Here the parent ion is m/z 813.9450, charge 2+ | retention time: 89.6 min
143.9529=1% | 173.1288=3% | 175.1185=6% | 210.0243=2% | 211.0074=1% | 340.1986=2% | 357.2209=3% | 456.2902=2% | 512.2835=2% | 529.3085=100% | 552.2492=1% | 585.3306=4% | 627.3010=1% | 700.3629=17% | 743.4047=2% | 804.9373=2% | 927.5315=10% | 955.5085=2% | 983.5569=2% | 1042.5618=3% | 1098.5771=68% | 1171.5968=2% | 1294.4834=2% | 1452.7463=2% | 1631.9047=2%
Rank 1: SIRVEDAIVDPSVAR, very high, 99%
PTMs: none
Theoretical neutral mass: 1625.8737 Da
Intensity explained: 95%
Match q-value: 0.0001
Neutral mass: 1625.875 Da
Order not fixed by the main ion series: S1-R3, A7-I8, P11-A14
Peak annotations: 173.1288 = a2, 175.1185 = y1, 340.1986 = b3-NH3, 357.2209 = b3, 456.2902 = b4, 512.2835 = y5-NH3, 529.3085 = y5, 585.3306 = b5, 627.3010 = y6-NH3, 700.3629 = b6, 743.4047 = y7, 804.9373 = prec-H2O^2, 927.5315 = y9, 983.5569 = b9, 1042.5618 = y10, 1098.5771 = b10, 1171.5968 = y11, 1452.7463 = b14

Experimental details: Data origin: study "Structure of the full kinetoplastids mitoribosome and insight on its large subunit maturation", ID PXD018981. Species listed for the study: Leishmania tarentolae and Trypanosoma cruzi cruzi. Proteolysis: trypsin. Spectra from Q Exactive.